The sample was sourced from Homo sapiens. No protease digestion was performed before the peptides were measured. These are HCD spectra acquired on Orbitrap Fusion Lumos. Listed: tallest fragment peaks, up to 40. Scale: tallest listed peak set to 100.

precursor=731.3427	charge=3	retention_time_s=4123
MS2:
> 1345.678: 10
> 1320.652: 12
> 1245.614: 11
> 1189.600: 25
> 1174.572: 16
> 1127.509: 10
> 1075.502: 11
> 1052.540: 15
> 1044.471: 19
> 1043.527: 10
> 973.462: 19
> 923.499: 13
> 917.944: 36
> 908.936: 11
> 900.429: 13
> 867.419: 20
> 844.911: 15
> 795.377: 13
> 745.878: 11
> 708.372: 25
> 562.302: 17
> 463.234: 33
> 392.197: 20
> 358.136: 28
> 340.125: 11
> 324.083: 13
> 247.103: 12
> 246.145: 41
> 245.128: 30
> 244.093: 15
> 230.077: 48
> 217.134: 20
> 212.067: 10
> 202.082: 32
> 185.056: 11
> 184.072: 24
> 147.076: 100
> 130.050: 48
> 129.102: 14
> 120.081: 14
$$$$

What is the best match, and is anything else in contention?
* NDQTNEGIMHESKPFFAVQ (confidence 0.99)

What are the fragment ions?
mz,ion
147.076,y1 +Q
246.145,y2 +V
708.372,y6
923.499,y8 +SK
1052.540,y9 +E
1189.600,y10 +H
1320.652,y11 +M
745.878,y13^2 +GI
867.419,y15^2 +NE
917.944,y16^2 +T
230.077,b2 +ND
358.136,b3 +Q
130.050,y1-17
908.936,y16-18^2
973.462,y17-17^2
212.067,b2-18
340.125,b3-18
202.082,a2
217.134,int(PF-28)
244.093,int(DQ)
245.128,int(PF)
392.197,int(PFF)
463.234,int(PFFA)
562.302,int(PFFAV)
120.081,imm(F)

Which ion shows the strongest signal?
The ion y1 gives the peak at m/z 147.076; it corresponds to the last residue (Q), charge 1+.

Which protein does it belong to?
Carbamoyl-phosphate synthase [ammonia], mitochondrial (CPS1, P31327), residues 357 to 375.